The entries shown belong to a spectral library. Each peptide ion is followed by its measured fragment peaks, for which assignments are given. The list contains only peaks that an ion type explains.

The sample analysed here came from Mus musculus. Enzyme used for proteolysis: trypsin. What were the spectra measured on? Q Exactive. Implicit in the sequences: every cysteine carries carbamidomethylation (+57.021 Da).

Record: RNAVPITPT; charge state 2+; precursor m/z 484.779
171.113 3 int AV
183.149 4 int PI-CO
199.108 10 y2-H2O
211.144 4 int PI
217.118 100 y2
221.132 1 b4++
254.125 4 b2-NH3
269.658 3 b5++
294.181 3 int PIT-H2O
300.155 2 y3-H2O
312.191 4 int PIT
314.194 5 a3
318.166 9 y3
325.161 4 b3-NH3
342.188 9 b3
413.262 13 a4
424.230 6 b4-NH3
441.257 28 b4
538.309 3 b5
623.399 31 a6
634.370 1 b6-NH3
651.394 23 b6
724.446 51 a7
734.431 31 b7-H2O
752.441 48 b7
Confidence in the match: 99%

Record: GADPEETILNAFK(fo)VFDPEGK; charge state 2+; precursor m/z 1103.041
199.108 8 int PE-CO
204.134 23 y2
213.086 3 int DP
227.102 33 int PE
244.092 5 b3
315.166 4 y3-H2O
324.120 5 int DPE-H2O
333.176 5 y3
342.129 5 int DPE
356.144 42 int PEE
412.218 5 y4-H2O
430.229 100 y4
457.193 8 int PEET
471.170 5 int DPEE
545.256 21 y5
599.230 17 b6
682.264 6 b7-H2O
692.325 24 y6
700.279 15 b7
791.393 19 y7
795.352 7 b8-H2O
813.360 7 b8
947.483 24 y8
1094.546 20 y9
1165.586 14 y10
1279.636 29 y11
1392.720 40 y12
1505.791 16 y13
1606.850 22 y14
1735.895 7 y15
Confidence in the match: 90%

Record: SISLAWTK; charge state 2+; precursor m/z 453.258
130.087 2 y1-NH3
147.113 4 y1
159.092 17 immonium W
173.129 100 a2
201.123 16 b2
230.129 2 int AW-CO
230.150 4 y2-H2O
248.161 15 y2
258.124 5 int AW
270.145 3 b3-H2O
272.161 8 int SLA
288.134 3 int WT
359.171 2 int AWT
416.229 3 y3-H2O
434.240 13 y3
458.240 4 int SLAW
487.267 2 y4-H2O
505.277 17 y4
618.361 5 y5
687.382 3 y6-H2O
705.393 43 y6
Confidence in the match: 99%